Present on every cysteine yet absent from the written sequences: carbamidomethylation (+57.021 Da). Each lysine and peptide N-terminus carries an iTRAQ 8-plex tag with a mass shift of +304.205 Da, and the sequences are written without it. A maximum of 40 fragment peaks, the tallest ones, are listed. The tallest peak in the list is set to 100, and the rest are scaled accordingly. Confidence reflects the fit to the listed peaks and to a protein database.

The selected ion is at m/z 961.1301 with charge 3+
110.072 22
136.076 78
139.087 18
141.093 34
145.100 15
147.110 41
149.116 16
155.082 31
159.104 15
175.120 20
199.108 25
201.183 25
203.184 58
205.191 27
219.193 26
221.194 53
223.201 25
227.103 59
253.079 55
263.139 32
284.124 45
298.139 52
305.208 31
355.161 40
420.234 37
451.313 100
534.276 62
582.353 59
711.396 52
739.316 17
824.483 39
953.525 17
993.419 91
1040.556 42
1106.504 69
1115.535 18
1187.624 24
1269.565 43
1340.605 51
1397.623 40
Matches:
* DNPCSDIYAGPEAFSEIEMK (99%)
PTMs: only the fixed ones
Monoisotopic mass: 2880.3771 Da
Error: -3.0 ppm
Backbone bonds with an ion: 14 of 19
Measured neutral mass: 2880.368 Da
Cleavage: one end was not made by the enzyme
Marked peaks:
451.313,y1
993.419,b6
136.076,imm Y
1106.504,b7
534.276,b2
227.103,int(PE)
582.353,y2
298.139,int(PEA)
711.396,y3
1340.605,b9
284.124,int(GPE)
1269.565,b8
1040.556,y6
1397.623,b10
355.161,int(AGPE)
824.483,y4
420.234,b1
155.082,int(GP)
199.108,int(PE-CO)
1187.624,y7
953.525,y5

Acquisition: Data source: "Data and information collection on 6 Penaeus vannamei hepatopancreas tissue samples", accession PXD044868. The origin of the sample is Penaeus vannamei. Experimental condition: material: hepatopancreas; treatment: white spot syndrome virus infection; time: 12 h post infection. Proteins were digested with trypsin. MS instrument: Q Exactive HF.